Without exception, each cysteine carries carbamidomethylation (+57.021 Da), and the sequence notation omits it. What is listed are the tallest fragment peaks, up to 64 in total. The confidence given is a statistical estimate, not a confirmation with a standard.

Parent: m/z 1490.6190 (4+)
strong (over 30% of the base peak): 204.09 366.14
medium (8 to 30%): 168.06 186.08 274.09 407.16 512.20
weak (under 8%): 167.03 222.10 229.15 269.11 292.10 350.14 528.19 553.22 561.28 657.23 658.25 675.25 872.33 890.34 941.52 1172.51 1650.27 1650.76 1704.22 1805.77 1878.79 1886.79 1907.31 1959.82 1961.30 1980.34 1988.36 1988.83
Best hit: unidentified
Neutral mass: 5958.447 Da

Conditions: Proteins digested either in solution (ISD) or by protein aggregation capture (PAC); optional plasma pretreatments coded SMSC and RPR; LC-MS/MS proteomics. Cleaved with trypsin. These are HCD spectra.